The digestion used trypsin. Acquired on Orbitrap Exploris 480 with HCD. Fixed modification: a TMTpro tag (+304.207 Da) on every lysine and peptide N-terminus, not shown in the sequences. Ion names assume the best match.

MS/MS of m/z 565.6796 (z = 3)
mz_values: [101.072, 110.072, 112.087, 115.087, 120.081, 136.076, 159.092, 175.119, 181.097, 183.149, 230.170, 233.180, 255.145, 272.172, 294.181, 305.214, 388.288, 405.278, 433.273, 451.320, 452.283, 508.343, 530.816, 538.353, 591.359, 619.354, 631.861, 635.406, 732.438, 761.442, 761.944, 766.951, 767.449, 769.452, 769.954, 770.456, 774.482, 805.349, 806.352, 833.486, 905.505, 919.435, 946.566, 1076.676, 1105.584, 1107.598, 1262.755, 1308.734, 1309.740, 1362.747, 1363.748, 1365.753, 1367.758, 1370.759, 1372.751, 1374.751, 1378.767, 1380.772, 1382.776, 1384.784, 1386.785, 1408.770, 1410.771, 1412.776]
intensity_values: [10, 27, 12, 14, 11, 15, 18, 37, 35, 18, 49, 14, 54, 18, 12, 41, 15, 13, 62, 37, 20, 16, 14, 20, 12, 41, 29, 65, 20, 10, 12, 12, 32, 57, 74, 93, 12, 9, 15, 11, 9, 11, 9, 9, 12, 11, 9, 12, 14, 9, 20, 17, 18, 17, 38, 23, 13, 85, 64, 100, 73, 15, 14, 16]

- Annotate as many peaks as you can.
  451.320	y1+ +K
538.353	y2+ +S
635.406	y3+ +P
1076.676	y7+
1262.755	y8+ +W
433.273	b1+ +Q
619.354	b2+ +W
732.438	b3+ +L
833.486	b4+ +T
530.816	b6++ +AR
774.482	y4-NH3+
946.566	y6-NH3+
405.278	a1+
591.359	a2+
101.072	imm. Q
112.087	imm. R-NH3
159.092	imm. W
305.214	whole tag

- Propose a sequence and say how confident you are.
  #1 QWLTARPSK - 0.99